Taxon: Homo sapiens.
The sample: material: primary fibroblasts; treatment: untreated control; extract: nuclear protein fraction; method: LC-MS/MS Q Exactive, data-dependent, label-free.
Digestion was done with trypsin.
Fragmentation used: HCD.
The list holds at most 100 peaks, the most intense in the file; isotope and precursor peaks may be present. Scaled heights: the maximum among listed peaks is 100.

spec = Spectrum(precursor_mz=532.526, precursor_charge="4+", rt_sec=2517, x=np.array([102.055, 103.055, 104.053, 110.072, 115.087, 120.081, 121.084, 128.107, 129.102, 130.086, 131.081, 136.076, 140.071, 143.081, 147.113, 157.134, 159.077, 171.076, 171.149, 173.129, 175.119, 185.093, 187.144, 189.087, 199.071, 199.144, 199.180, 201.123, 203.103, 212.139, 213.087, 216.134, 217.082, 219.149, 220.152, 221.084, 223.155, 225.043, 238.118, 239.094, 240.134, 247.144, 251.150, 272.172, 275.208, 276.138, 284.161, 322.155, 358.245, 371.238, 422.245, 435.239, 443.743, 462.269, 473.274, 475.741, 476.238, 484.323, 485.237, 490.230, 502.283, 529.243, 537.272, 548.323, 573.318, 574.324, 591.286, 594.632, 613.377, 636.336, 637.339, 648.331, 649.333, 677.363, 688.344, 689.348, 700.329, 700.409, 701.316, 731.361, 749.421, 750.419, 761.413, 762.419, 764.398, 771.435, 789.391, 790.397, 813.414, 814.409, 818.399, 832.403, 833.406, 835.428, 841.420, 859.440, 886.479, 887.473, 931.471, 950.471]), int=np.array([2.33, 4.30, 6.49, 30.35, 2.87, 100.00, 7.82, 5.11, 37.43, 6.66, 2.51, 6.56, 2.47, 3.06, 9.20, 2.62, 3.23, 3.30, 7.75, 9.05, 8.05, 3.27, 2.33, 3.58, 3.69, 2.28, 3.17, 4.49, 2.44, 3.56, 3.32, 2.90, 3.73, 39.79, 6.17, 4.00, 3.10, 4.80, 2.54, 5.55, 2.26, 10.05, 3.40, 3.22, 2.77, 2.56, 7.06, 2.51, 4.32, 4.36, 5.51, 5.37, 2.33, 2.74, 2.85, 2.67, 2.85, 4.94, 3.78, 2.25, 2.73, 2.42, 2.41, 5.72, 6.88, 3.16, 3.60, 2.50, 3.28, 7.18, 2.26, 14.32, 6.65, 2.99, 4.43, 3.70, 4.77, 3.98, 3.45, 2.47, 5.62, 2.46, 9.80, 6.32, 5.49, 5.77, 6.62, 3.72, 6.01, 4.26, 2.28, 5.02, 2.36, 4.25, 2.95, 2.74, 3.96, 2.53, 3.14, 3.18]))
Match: FVVTGSKDETIHIYDM[+15.9949]KK, almost certain, 99%
Mods: oxidation on M16; Elemental formula: C95H151N23O30S; Calculated mass: 2126.0718 Da; Taxon: Homo sapiens; Measured neutral mass: 2126.075 Da; Stretches of unproven order: F1-V2, T4-I11
Matched peaks: 120.081 [imm(F)], 219.149 [a2], 129.102 [y1-H2O], 110.072 [imm(H)], 247.144 [b2], 147.113 [y1], 173.129 [VT-CO internal], 121.084 [imm(F) 13C], 171.149 [VV-CO internal], 636.336 [y5-CH4SO], 130.086 [y1-NH3], 136.076 [imm(Y)], 104.053 [imm(M)], 220.152 [a2 13C], 813.414 [y6], 749.421 [y6-CH4SO], 422.245 [y3], 832.403 [y14-NH3(2+)], 700.329 [y5], 201.123 [VT internal], 358.245 [y3-CH4SO], 886.479 [y7-CH4SO], 251.150 [IH internal], 159.077 [TG internal], 950.471 [y7], 223.155 [IH-CO internal], 216.134 [SK internal], 473.274 [y4-CH4SO], 476.238 [y7(2+) 13C], 275.208 [y2], 475.741 [y7(2+)], 276.138 [M[+15.9949]K internal], 131.081 [TG-CO internal], 594.632 [y15(3+)], 750.419 [y6-CH4SO 13C], 529.243 [HIYD internal], 537.272 [y4], 102.055 [imm(E)], 443.743 [y7-CH4SO(2+)], 199.144 [VV internal], 637.339 [y5-CH4SO 13C]